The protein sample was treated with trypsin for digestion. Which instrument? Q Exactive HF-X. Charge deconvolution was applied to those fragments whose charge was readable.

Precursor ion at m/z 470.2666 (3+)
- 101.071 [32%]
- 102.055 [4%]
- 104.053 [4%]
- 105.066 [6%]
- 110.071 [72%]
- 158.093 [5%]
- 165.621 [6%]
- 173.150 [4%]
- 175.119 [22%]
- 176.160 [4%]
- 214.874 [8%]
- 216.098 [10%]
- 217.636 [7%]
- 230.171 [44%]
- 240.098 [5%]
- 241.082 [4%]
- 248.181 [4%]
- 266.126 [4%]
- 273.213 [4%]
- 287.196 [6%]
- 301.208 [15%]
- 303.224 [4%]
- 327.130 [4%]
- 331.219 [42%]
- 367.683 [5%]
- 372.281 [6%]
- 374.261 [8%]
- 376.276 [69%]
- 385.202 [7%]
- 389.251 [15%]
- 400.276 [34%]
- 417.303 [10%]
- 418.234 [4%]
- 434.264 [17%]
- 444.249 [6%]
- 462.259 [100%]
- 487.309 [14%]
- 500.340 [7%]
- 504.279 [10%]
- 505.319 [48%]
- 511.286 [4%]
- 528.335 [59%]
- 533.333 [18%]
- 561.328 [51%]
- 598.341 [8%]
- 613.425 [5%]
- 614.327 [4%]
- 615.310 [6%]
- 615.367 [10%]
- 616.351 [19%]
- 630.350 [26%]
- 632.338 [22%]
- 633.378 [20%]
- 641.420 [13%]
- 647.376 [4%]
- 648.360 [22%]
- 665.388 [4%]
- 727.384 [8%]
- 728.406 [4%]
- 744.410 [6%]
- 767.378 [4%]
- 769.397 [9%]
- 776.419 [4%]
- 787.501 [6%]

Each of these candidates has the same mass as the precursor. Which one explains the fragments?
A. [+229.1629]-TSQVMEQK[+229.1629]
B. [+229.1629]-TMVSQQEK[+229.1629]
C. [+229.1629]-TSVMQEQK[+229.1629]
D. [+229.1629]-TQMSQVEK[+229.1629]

B. A count of matched b and y ions gives 4 for A, 8 for B, 5 for C and 3 for D.

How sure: 99%
Marked peaks:
Q immonium 101.071
E immonium 102.055
M immonium 104.053
internal SQ 216.098
cleaved tag 230.171
a1+ 303.224
b1+ 331.219
y1+ 376.276
a2+ 434.264
b2-H2O+ 444.249
b2+ 462.259
y2-H2O+ 487.309
y2+ 505.319
a3+ 533.333
b3+ 561.328
y3-H2O+ 615.367
y3-NH3+ 616.351
b4-H2O+ 630.350
y3+ 633.378
b4+ 648.360
y4-NH3+ 744.410
b5+ 776.419